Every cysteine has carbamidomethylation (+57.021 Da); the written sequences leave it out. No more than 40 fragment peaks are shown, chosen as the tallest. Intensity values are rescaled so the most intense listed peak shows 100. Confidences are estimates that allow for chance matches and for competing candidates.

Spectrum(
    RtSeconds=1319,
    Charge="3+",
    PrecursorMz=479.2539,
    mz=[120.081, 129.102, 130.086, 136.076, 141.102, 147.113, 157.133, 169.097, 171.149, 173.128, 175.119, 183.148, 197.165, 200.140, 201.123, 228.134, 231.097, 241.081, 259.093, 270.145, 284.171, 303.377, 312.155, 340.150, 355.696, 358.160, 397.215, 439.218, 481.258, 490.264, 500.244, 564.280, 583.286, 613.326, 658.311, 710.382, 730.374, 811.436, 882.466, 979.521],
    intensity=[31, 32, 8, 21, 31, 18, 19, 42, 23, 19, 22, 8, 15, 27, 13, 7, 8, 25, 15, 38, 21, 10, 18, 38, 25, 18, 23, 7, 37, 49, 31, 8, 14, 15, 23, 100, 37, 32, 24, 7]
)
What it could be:
#1 EEVVPATPISEHK (99%)
Mods: none | Elemental formula: C63H102N16O22 | Calculated mass: 1434.7355 Da | Matched intensity: 71% | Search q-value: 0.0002 | Protein match: 40S ribosomal protein S3 (RPS3, A0A2B4S2E1) | Organism: Stylophora pistillata | Measured neutral mass: 1434.740 Da | Order not fixed by the main ion series: S10-E11
Peak identities:
| m/z | ion |
|---|---|
| 710.38 | y6 |
| 490.26 | y9++ |
| 169.10 | internal-PA |
| 270.15 | internal-PAT |
| 340.15 | b3-H2O |
| 481.26 | y9-H2O++ |
| 811.44 | y7 |
| 129.10 | y1-H2O |
| 500.24 | y4 |
| 141.10 | internal-PA-CO |
| 355.70 | y6++ |
| 241.08 | b2-H2O |
| 882.47 | y8 |
| 397.22 | y7-H2O++ |
| 284.17 | y2 |
| 173.13 | internal-IS-CO |
| 147.11 | y1 |
| 358.16 | b3 |
| 613.33 | y5 |
| 259.09 | b2 |
| 201.12 | internal-IS |
| 130.09 | y1-NH3 |
| 231.10 | a2 |
| 564.28 | internal-PISEH |
| 439.22 | b4-H2O |
| 979.52 | y9 |

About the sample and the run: The sample analysed here came from Stylophora pistillata. For digestion, trypsin was used. Fragmentation technique: HCD.